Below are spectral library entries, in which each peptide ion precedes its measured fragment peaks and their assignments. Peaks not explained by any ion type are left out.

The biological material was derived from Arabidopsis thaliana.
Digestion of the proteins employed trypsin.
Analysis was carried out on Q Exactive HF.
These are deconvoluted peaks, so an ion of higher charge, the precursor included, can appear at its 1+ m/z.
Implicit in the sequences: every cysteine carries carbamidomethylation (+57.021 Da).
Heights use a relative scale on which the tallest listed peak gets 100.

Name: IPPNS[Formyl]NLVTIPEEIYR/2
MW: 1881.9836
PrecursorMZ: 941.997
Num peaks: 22
183.149 6 a2
211.144 5 b2
309.155 1 internal PPN
554.258 1 internal PNS[Formyl]NL
580.309 1 y4
623.317 1 a6
651.312 2 b6
764.392 1 b7
806.404 12 y6
946.496 1 b9-H2O
964.512 2 b9
1020.534 10 y8
1077.596 1 b10
1119.604 7 y9
1232.684 2 y10
1346.732 1 y11
1461.759 2 y12
1575.800 2 y13
1672.852 30 y14
1752.882 4 y15-NH3
1769.906 100 y15
1882.989 8 parent
Reliability: strong

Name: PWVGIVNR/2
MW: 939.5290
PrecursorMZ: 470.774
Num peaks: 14
70.066 100 imm P
72.081 48 imm V
86.097 54 imm L/I
159.091 10 imm W
171.113 13 internal GI
175.119 16 y1
256.144 57 a2
284.139 85 b2
383.207 9 b3
388.230 8 y3
501.312 6 y4
558.336 66 y5
657.405 85 y6
843.482 29 y7
Reliability: very strong

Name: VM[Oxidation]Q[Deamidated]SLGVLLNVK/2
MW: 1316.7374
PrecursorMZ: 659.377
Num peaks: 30
129.102 12 y1-H2O
130.086 6 y1-NH3
147.113 15 y1
173.129 5 internal SL-CO
183.113 21 b2-CH4SO
201.123 7 internal SL
228.134 5 internal LN
246.180 10 y2
247.111 69 b2
270.180 7 internal LGV
277.085 27 internal M[Oxidation]Q[Deamidated]
312.155 10 b3-CH4SO
343.197 9 y3-NH3
346.107 6 internal M[Oxidation]Q[Deamidated]S-H2O
360.224 32 y3
364.116 9 internal M[Oxidation]Q[Deamidated]S
376.153 23 b3
445.174 10 b4-H2O
463.183 14 b4
473.306 26 y4
586.392 36 y5
633.294 5 b6
685.460 10 y6
742.482 87 y7
855.567 34 y8
942.597 60 y9
1053.626 17 y10-H2O
1071.643 100 y10
1154.677 13 y11-CH4SO
1218.681 13 y11
Reliability: very strong

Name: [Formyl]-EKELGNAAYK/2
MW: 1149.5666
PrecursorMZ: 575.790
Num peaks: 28
84.081 16 imm K-NH3
86.097 5 imm L/I
129.102 62 y1-H2O
130.086 11 y1-NH3
136.076 16 imm Y
147.113 22 y1
243.108 2 internal GNA
268.129 36 b2-H2O
286.139 9 b2
292.166 3 y2-H2O
310.176 24 y2
314.147 4 internal GNAA
381.214 10 y3
387.188 5 a3
397.171 26 b3-H2O
415.182 27 b3
452.251 5 y4
497.273 9 y9^2
528.266 7 b4
566.292 4 y5
623.315 45 y6
699.331 2 b6
736.398 46 y7
823.393 3 b8-H2O
824.380 4 b8-NH3
847.427 6 y8-H2O
865.443 35 y8
1150.574 100 parent
Reliability: strong

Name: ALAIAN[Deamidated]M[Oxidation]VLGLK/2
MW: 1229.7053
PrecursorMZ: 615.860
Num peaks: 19
86.097 53 imm L/I
129.102 9 y1-H2O
147.113 11 y1
157.133 94 a2
185.128 100 b2
256.165 83 b3
317.217 17 y3
341.255 9 a4
369.251 6 b4
430.302 10 y4
676.405 5 y6
727.436 6 y7-CH4SO
791.435 22 y7
798.472 28 y8-CH4SO
862.471 65 y8
911.549 8 y9-CH4SO
975.557 27 y9
982.594 17 y10-CH4SO
1046.592 32 y10
Reliability: very strong